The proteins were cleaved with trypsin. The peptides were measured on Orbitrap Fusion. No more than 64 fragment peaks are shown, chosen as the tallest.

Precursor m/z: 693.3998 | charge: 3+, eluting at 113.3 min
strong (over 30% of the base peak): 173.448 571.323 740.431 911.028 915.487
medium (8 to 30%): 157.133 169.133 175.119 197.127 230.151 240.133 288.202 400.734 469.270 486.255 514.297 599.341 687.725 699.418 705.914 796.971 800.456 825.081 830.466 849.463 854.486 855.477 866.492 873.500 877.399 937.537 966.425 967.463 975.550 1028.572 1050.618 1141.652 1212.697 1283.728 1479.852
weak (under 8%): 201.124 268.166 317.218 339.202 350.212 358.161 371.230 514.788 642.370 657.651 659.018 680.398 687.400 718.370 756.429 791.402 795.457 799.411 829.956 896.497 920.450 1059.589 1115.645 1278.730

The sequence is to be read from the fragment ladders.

From precursor m/z 693.3998 and charge 3+, the neutral mass comes to 2077.178 Da.

Series: y; read from: C-terminus; start: water plus a proton (19.018):
y1 175.119: +156.101 = R
y2 288.202: +113.083 = L/I
y4 514.297: +226.095 = maybe E + P; order not shown
y5 571.323: +57.026 = G
y6 699.418: +128.095 = K
y7 800.456: +101.038 = T
y8 915.487: +115.031 = D
y9 1028.572: +113.085 = L/I
y10 1141.652: +113.080 = L/I
y11 1212.697: +71.045 = A
y12 1283.728: +71.031 = A
y14 1479.852: +196.124 = maybe P + V; order not shown
From the end of the y ladder to the whole peptide (MH+): 598.33 = an open gap

b ladder from the N-terminus, baseline proton = 1.007:
b ion 371.230: +370.223 = an open gap
b ion 486.255: +115.025 = D
b ion 599.341: +113.086 = L/I
b ion 795.457: +196.116 = maybe P + V; order not shown
b ion 866.492: +71.035 = A
b ion 937.537: +71.045 = A
b ion 1050.618: +113.081 = L/I
b ion 1278.730: +228.112 = maybe D + L/I, or E + V, or M + P; order not shown

So far the sequence reads [gap 370.223]DL[gap 196.116]AALLDTKG[gap 226.095]LR, with masses in place of the unread parts. I and L are not distinguished.

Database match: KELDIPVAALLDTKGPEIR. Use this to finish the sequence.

370.223 Da is KEL, whose residues add up to 370.222.
196.116 Da is PV, whose residues add up to 196.121.
226.095 Da is PE, whose residues add up to 226.095.
Peptide mass: 2077.178 Da (calculated).

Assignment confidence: 0.99
Peak assignments:
y14²⁺ 740.431
y5 571.323
y8 915.487
y17²⁺ 911.028
y2 288.202
b9 937.537
y9 1028.572
y18²⁺ 975.550
b5 599.341
y16²⁺ 854.486
p-NH3³⁺ 687.725
y15²⁺ 796.971
b10 1050.618
y7 800.456
y6 699.418
b2-H2O 240.133
y14 1479.852
y11 1212.697
y7²⁺ 400.734
y1 175.119
y4 514.297
y12 1283.728
b4 486.255
b8-NH3 849.463
y10 1141.652
b9²⁺ 469.270
a2 230.151
b8 866.492
int. PV-CO 169.133
int. PV 197.127
int. PVA 268.166
b3 371.230
int. PVAA 339.202
b12 1278.730
y9²⁺ 514.788
y6²⁺ 350.212
int. ELD 358.161
p-H2O³⁺ 687.400
b7 795.457
y12²⁺ 642.370